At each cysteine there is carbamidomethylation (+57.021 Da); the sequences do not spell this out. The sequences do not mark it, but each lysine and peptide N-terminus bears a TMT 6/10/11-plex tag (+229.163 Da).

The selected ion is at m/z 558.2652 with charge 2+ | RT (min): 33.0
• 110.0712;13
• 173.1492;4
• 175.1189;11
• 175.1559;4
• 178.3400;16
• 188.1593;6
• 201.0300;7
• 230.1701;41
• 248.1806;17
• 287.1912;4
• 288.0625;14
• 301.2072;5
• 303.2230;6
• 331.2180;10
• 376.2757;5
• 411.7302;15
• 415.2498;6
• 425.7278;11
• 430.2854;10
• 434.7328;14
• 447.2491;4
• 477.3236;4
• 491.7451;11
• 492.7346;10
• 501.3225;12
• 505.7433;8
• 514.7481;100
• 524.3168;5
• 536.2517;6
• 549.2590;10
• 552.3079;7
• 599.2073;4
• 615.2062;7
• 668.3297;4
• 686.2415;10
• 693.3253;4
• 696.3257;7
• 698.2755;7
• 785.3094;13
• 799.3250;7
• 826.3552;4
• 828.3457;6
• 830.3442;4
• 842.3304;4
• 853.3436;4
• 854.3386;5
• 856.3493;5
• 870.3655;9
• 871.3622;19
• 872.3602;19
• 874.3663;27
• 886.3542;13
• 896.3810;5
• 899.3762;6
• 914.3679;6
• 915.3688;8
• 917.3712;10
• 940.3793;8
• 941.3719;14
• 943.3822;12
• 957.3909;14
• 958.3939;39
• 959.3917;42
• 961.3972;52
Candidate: no peptide assigned
Precursor neutral mass: 1114.516 Da

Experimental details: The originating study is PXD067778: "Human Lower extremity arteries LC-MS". The sample was prepared from Homo sapiens. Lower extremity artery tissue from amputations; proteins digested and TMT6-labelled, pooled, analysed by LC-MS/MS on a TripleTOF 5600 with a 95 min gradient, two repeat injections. Sample details: material: lower extremity artery. Proteolysis: trypsin. Spectra were acquired by HCD fragmentation; the instrument was TripleTOF 5600.